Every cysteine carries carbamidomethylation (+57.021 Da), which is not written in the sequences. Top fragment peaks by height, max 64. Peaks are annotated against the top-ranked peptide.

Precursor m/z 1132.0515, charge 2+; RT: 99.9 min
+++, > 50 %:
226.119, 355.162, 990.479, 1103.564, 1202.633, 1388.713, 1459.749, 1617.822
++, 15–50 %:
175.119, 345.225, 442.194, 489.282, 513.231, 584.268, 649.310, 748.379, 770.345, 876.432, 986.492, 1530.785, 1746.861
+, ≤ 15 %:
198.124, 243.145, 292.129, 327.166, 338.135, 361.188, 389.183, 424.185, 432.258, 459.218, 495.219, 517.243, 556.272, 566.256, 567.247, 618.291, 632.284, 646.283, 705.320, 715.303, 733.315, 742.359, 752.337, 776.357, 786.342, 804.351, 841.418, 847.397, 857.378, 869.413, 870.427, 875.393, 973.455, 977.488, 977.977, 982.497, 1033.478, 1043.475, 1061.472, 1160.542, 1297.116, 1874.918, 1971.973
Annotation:
1103.564	y10
1202.633	y11
355.162	internal-PQE
1388.713	y12
990.479	y9
226.119	internal-PQ
1459.749	y13
1617.822	y15
649.310	y6
1530.785	y14
1746.861	y16
442.194	internal-PQES
748.379	y7
876.432	y8
584.268	internal-PQESAA
986.492	y18 2+
489.282	y5
513.231	internal-PQESA
175.119	y1
345.225	y3
875.393	b9
646.283	b6
804.351	b8
1160.542	b11
1061.472	b10
977.977	y18-NH3 2+
198.124	internal-PQ-CO
733.315	b7
292.129	b3
1971.973	y18
786.342	b8-H2O
389.183	b4
1874.918	y17
618.291	a6
517.243	b5
847.397	a9
973.455	y9-NH3
857.378	b9-H2O
432.258	y4
977.488	y18-H2O 2+
1033.478	a10
361.188	a4
776.357	a8
715.303	b7-H2O
705.320	a7
632.284	y6-NH3
Leading candidate: AGYPQESAAWVINQVCGSGLR
Match probability: 0.99
Formula: C98H151N29O31S; Mass error: +1.5 ppm; Bonds covered: 17 of 20; Protein match: Acetyl-CoA acetyltransferase (Pden_2026, A1B3M4); Position in protein: 73-93; Organism: Paracoccus denitrificans; Stretches of unproven order: A1-Y3, G19-L20

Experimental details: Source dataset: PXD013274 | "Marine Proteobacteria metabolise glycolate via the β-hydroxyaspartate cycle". Derived from Paracoccus denitrificans PD1222. The sample: strain: PD1222; material: cells; time: mid-exponential phase; extract: SDS lysate, tryptic peptides (SP3). Proteolysis was carried out with trypsin. Data were collected on Q Exactive.